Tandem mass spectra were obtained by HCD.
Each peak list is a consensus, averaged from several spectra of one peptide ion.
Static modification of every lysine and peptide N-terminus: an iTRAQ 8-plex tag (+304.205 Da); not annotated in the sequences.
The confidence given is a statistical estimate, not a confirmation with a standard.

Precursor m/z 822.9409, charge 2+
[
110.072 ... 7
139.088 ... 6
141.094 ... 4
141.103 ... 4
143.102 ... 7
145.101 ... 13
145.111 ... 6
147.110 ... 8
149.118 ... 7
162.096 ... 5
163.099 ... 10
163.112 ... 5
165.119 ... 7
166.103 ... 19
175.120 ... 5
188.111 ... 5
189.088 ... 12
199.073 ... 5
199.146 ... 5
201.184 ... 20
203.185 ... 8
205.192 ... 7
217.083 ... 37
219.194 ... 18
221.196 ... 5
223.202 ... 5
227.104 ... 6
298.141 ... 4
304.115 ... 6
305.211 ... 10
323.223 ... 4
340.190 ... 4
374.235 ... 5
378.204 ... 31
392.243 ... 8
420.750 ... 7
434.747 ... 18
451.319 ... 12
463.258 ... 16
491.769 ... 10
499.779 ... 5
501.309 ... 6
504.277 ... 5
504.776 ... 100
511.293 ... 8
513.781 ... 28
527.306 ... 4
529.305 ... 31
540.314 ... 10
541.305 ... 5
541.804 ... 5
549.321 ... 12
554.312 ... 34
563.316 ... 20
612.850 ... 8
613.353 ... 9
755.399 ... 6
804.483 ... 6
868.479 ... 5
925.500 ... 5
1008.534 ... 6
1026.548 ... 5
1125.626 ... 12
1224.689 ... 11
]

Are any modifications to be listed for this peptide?
No modification to report.

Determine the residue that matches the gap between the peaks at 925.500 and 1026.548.
A difference of 101.048 is observed; it matches threonine (T), residue mass 101.048.

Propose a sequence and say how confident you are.
SHPEIGTVVVSES
P(correct): 0.99

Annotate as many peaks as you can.
110.072 H immonium
199.146 int VV
217.083 y2-H2O
227.104 int PE
304.115 y3-H2O
305.211 tag ion
340.190 int PEI
392.243 b1
463.258 b6++
501.309 a2
504.776 b7-H2O++
511.293 b2-H2O
513.781 b7++
529.305 b2
554.312 b8-H2O++
563.316 b8++
612.850 b9++
613.353 b9++ isotope
755.399 b4
868.479 b5
925.500 b6
1008.534 b7-H2O
1026.548 b7
1125.626 b8
1224.689 b9

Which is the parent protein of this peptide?
Protein rof (rof, P0AFW8), residues 72 to 84.

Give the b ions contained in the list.
b1, b2, b4, b5, b6, b7, b8 and b9.

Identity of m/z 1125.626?
At m/z 1125.626 the ion is b8, which denotes the first 8 residues (SHPEIGTV), charge 1+.